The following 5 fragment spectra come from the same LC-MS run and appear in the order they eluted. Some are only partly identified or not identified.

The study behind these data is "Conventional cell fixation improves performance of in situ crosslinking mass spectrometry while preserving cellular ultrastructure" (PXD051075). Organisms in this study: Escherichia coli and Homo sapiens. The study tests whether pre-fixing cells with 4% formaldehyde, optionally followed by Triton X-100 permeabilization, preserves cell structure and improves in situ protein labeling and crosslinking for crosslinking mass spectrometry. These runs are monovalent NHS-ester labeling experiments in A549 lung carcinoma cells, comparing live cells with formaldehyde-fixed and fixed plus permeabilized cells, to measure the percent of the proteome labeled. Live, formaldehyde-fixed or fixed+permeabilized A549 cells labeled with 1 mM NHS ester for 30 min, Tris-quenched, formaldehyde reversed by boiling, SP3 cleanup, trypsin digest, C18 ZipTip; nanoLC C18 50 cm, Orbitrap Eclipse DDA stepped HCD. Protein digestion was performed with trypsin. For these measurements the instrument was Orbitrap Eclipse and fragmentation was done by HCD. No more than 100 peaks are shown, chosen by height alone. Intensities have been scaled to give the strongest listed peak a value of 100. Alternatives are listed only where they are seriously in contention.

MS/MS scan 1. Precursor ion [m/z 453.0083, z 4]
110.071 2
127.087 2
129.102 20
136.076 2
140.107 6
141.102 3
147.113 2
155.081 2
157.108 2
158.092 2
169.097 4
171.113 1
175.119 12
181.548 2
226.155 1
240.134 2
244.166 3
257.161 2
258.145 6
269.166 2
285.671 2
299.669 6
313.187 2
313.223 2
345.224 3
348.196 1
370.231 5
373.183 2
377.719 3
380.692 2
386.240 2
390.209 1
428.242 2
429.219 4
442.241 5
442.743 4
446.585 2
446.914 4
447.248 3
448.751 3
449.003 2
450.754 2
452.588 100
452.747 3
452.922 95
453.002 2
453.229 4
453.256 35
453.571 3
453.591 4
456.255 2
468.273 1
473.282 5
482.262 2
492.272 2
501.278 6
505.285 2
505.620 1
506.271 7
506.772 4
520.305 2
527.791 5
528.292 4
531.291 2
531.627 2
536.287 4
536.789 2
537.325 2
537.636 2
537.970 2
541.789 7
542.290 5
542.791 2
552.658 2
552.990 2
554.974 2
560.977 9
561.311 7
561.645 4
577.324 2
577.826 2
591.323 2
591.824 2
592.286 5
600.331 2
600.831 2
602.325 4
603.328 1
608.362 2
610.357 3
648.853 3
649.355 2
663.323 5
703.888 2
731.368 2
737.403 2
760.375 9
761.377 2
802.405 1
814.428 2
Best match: KPAEK[+56.0262]KPTTEEKKPAA
Conf.: fairly high, 85%
Monoisotopic mass: 1808.0044 Da
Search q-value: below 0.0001
Order not fixed by the main ion series: A3-K5, P7-K12, P14-A16
Identified fragments: 226.155 is b2 | 240.134 is y3-H2O | 258.145 is y3 | 313.187 is y6-H2O^2 | 386.240 is y4 | 448.751 is prec-NH3^4 | 449.003 is prec-NH3^4+i | 536.287 is y10^2 | 536.789 is y10^2+i | 560.977 is y15^3 | 561.311 is y15^3+i | 561.645 is y15^3+2i | 600.331 is y11^2 | 600.831 is y11^2+i | 610.357 is b5

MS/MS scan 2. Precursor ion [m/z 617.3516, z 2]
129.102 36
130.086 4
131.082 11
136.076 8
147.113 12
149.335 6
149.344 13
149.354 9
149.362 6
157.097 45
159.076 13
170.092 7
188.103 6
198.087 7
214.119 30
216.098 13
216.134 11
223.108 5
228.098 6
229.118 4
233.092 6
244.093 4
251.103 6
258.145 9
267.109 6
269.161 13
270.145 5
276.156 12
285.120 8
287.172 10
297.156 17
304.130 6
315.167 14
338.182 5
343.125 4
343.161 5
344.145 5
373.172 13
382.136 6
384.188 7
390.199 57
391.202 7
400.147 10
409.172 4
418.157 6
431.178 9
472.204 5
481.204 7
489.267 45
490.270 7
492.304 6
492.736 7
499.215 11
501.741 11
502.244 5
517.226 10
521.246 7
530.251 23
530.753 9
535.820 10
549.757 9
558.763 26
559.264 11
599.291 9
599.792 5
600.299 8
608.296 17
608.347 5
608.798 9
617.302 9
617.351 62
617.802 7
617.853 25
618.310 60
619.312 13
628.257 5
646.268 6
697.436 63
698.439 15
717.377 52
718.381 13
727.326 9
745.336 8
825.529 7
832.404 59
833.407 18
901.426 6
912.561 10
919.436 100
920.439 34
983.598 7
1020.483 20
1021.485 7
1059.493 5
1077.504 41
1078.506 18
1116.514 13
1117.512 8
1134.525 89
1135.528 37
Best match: YSASKPLK[+56.0262]GAR
Conf.: very low, 35%
Identified fragments: 136.076 is imm. Y | 223.108 is a2 | 233.092 is b2-H2O | 251.103 is b2 | 304.130 is b3-H2O | 409.172 is b4 | 492.304 is y9^2 | 535.820 is y10^2 | 608.347 is prec-H2O^2 | 617.351 is prec^2 | 617.853 is prec^2+i | 697.436 is y6 | 698.439 is y6+i | 825.529 is y7 | 912.561 is y8 | 983.598 is y9

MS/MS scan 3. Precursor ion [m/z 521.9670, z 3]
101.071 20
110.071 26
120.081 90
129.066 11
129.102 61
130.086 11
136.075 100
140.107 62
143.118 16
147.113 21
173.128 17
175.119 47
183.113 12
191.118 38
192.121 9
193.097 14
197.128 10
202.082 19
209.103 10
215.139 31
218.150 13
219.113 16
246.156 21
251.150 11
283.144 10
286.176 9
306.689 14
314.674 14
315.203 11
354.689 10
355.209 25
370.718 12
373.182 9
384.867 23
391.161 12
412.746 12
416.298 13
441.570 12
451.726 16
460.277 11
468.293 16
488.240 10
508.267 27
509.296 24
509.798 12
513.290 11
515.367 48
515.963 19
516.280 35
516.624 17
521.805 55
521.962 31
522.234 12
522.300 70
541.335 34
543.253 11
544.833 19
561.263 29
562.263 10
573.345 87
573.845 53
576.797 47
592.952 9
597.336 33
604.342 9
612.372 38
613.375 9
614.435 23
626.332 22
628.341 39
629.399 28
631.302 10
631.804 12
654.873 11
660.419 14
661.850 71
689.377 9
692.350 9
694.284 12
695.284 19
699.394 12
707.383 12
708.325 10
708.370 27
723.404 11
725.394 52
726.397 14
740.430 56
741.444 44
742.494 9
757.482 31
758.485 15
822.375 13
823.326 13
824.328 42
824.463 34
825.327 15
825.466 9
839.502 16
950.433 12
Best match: K[+56.0262]KLDAQVQELHAK
Conf.: medium, 75%
Could also be: KK[+56.0262]LDAQVQELHAK (very low, 15%)
Too few site-determining ions to place the modification firmly.
Identified fragments (first sequence): 101.071 is imm. Q | 110.071 is imm. H | 129.102 is y1-H2O | 130.086 is y1-NH3 | 147.113 is y1 | 218.150 is y2 | 306.689 is b5^2 | 354.689 is y6-NH3^2 | 355.209 is y3 | 370.718 is b6^2 | 468.293 is y4 | 515.963 is prec-H2O^3 | 541.335 is b4 | 597.336 is y5 | 612.372 is b5 | 613.375 is b5+i | 626.332 is y11^2 | 707.383 is y6-H2O | 708.370 is y6-NH3 | 723.404 is b6-NH3 | 725.394 is y6 | 726.397 is y6+i | 740.430 is b6 | 824.463 is y7 | 825.466 is y7+i | 839.502 is b7

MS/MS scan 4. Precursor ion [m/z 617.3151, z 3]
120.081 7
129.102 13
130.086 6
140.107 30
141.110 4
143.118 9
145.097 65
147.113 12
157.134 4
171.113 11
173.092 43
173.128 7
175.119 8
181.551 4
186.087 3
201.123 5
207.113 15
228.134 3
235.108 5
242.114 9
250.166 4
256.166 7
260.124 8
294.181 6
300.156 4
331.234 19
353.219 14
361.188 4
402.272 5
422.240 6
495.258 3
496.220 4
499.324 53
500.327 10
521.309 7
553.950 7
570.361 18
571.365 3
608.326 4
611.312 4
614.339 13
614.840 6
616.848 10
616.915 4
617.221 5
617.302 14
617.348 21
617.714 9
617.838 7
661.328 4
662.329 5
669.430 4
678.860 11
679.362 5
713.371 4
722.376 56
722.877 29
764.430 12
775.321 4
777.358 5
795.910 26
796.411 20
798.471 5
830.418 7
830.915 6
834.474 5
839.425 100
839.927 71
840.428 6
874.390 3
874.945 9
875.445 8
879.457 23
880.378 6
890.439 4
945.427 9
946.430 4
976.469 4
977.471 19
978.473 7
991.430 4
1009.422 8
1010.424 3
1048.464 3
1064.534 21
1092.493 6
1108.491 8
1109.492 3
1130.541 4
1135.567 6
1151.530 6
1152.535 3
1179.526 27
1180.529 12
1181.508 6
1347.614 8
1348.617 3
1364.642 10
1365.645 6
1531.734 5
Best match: TASFSESRADEVAPAK[+56.0262]K
Conf.: fairly high, 90%
Monoisotopic mass: 1848.9218 Da
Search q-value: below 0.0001
Order not fixed by the main ion series: S7-D10
Identified fragments: 120.081 is imm. F | 129.102 is y1-H2O | 130.086 is y1-NH3 | 143.118 is VA-CO internal | 145.097 is a2 | 147.113 is y1 | 171.113 is VA internal | 173.092 is b2 | 207.113 is SF-CO internal | 235.108 is SF internal | 242.114 is b3-H2O | 250.166 is y4^2 | 256.166 is AK[+56.0262] internal | 260.124 is b3 | 300.156 is EVA internal | 331.234 is y2 | 353.219 is PAK[+56.0262] internal | 402.272 is y3 | 499.324 is y4 | 500.327 is y4+i | 570.361 is y5 | 571.365 is y5+i | 611.312 is prec-H2O^3 | 614.339 is y11^2 | 614.840 is y11^2+i | 669.430 is y6 | 678.860 is y12^2 | 679.362 is y12^2+i | 713.371 is y13-H2O^2 | 722.376 is y13^2 | 722.877 is y13^2+i | 795.910 is y14^2 | 796.411 is y14^2+i | 798.471 is y7 | 830.418 is y15-H2O^2 | 830.915 is y15-H2O^2+i | 839.425 is y15^2 | 839.927 is y15^2+i | 840.428 is y15^2+2i | 874.945 is y16^2 | 875.445 is y16^2+i | 1181.508 is b11

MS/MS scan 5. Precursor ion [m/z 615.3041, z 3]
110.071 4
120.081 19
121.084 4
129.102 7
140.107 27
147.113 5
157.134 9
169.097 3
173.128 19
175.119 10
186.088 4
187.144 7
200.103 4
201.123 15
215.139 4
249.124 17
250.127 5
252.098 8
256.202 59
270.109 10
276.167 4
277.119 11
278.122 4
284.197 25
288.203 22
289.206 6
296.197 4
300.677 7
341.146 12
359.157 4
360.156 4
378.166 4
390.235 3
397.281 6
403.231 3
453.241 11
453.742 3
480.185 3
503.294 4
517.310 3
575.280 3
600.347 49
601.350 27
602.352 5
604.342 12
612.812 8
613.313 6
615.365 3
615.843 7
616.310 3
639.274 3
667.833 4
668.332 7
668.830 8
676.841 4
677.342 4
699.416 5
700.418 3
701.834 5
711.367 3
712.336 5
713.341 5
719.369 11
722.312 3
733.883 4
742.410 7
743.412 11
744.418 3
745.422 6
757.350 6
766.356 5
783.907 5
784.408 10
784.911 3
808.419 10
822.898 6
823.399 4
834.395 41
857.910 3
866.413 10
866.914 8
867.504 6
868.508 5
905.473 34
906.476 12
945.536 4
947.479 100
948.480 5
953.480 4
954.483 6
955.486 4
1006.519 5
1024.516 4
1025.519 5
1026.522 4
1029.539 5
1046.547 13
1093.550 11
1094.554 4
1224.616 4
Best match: FETLQAQAGK[+58.0055]HGDDLR
Conf.: very low, 35%
Identified fragments: 110.071 is imm. H | 120.081 is imm. F | 121.084 is imm. F+i | 175.119 is y1 | 249.124 is a2 | 250.127 is a2+i | 277.119 is b2 | 278.122 is b2+i | 288.203 is y2 | 289.206 is y2+i | 360.156 is b3-H2O | 378.166 is b3 | 403.231 is y3 | 575.280 is y5 | 712.336 is y6 | 713.341 is y6+i